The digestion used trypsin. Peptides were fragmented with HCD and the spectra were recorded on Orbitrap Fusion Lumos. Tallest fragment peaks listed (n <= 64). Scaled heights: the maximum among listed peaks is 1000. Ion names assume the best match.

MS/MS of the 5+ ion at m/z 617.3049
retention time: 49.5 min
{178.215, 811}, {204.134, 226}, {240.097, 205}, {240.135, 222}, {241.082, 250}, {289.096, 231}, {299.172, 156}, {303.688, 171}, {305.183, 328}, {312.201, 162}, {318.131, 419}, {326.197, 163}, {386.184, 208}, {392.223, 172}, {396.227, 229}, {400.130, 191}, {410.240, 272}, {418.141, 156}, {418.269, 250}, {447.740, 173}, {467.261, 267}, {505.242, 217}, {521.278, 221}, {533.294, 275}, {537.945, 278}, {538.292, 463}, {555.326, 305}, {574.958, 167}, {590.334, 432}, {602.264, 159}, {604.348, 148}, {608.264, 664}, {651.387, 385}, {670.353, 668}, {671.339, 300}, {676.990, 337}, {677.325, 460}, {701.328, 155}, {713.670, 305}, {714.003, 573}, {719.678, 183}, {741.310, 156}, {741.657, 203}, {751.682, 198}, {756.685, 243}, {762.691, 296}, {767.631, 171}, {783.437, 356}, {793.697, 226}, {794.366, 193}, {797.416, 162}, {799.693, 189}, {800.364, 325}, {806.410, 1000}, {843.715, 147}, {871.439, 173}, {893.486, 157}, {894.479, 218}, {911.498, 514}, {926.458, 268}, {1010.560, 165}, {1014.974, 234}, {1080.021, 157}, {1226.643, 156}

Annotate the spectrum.
204.134 y2 +GK | 305.183 y3 +T | 418.269 y4 +I | 533.294 y5 +D | 670.353 y6 +H | 783.437 y7 +I | 392.223 y7^2 | 911.498 y8 +Q | 1010.560 y9 +V | 1226.643 y11 +DT | 806.410 y14^2 +PC[Carbamidomethyl]K | 537.945 y14^3 | 1014.974 y17^2 +C[Carbamidomethyl]QE | 676.990 y17^3 | 719.678 y18^3 +Q | 762.691 y19^3 +E | 555.326 b5 | 893.486 y8-H2O | 894.479 y8-NH3 | 447.740 y8-NH3^2 | 797.416 y14-H2O^2 | 926.458 y16-NH3^2 | 240.135 b2-NH3 | 410.240 b4-NH3 | 538.292 b5-NH3 | 651.387 b6-NH3 | 326.197 b6-NH3^2 | 289.096 int. QC[Carbamidomethyl] | 299.172 int. VAQ | 386.184 int. PC[Carbamidomethyl]K | 400.130 int. EQC[Carbamidomethyl]-H2O | 418.141 int. EQC[Carbamidomethyl] | 602.264 int. PC[Carbamidomethyl]KDT | 701.328 int. PC[Carbamidomethyl]KDTV | 677.325 y17^3 iso1

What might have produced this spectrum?
#1 QKVAQLEEQC[Carbamidomethyl]QEPC[Carbamidomethyl]KDTVQIHDITGK (0.99)